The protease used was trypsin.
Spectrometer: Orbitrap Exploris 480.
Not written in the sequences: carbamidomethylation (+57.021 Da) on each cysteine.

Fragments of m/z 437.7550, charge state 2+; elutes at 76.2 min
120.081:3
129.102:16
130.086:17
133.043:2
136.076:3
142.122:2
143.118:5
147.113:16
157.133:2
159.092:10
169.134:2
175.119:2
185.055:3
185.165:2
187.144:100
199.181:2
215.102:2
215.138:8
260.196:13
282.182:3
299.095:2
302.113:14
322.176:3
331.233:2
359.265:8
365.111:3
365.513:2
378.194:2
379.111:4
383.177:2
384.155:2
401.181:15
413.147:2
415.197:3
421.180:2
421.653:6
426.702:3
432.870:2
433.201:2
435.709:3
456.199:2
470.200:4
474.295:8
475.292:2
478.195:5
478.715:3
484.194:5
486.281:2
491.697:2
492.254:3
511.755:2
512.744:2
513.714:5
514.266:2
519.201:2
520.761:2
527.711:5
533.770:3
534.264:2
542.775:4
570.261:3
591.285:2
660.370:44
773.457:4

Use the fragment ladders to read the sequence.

Precursor m/z 437.7550 at 2+ works out to 873.495 Da neutral mass.

The y series goes from the C-terminus, and its starting value is water plus a proton (19.018):
y1 147.113: +128.095 = K
y2 260.196: +113.083 = L/I
y3 359.265: +99.069 = V
y4 474.295: +115.030 = D
y5 660.370: +186.075 = W
y6 773.457: +113.087 = L/I
How far from the last y ion to MH+? 101.05 = T

The peptide comes out as TLWDVLK, calculated mass 873.496 Da. The masses do not tell L from I, so that choice is not read from the ladders.

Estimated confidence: very strong, 99%
Annotated peaks: 147.113 y1, 260.196 y2, 359.265 y3, 474.295 y4, 660.370 y5, 773.457 y6, 215.138 b2, 129.102 y1-H2O, 130.086 y1-NH3, 322.176 y5-NH3^2, 187.144 a2, 215.102 int(DV), 302.113 int(WD), 401.181 int(WDV), 415.197 int(LWD), 514.266 int(LWDV), 159.092 immonium W